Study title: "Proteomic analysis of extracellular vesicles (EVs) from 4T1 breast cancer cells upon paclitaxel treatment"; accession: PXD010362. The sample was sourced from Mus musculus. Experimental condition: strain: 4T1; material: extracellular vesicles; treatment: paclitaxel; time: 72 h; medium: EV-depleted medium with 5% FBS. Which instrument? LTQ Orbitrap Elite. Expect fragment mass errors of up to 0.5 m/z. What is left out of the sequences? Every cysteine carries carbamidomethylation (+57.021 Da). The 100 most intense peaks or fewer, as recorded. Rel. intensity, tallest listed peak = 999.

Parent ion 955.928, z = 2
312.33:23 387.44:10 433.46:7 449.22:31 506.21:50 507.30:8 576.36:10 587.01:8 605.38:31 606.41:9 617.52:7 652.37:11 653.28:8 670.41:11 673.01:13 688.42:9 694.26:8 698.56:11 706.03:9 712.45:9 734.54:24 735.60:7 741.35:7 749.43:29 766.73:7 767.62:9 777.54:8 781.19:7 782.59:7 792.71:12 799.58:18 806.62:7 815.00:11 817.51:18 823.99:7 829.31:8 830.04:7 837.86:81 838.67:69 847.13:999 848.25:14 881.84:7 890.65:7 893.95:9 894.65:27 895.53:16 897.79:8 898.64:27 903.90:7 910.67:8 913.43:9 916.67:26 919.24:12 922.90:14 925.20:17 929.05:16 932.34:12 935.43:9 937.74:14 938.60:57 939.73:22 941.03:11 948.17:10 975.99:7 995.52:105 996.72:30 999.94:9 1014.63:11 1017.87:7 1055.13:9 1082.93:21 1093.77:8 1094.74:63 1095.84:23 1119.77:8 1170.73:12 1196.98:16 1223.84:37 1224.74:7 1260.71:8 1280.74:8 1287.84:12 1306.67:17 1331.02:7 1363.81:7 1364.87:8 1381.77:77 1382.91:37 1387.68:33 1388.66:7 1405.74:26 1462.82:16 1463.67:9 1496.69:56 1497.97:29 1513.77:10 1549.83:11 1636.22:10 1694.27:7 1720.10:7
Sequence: SMPVDGTEVTCEVGSSQK (99%)
Formula: C76H127N21O32S2; Explained intensity: 67%; Organism: Mus musculus; Stretches of unproven order: S1-M2, P3-V4, G6-T7, S15-K18
Annotated peaks: 449.22 is y(4); 506.21 is y(5); 507.30 is y(5) 13C; 605.38 is y(6); 606.41 is y(6) 13C; 734.54 is y(7); 735.60 is y(7) 13C; 837.86 is y(16)-H2O++; 847.13 is y(16)++; 894.65 is y(8); 895.53 is y(8) 13C; 898.64 is b(9)-H2O; 916.67 is b(9); 995.52 is y(9); 996.72 is y(9) 13C; 1094.74 is y(10); 1095.84 is y(10) 13C; 1223.84 is y(11); 1224.74 is y(11) 13C; 1381.77 is y(13); 1382.91 is y(13) 13C; 1387.68 is b(13)-H2O; 1388.66 is b(13)-H2O 13C; 1405.74 is b(13); 1496.69 is y(14)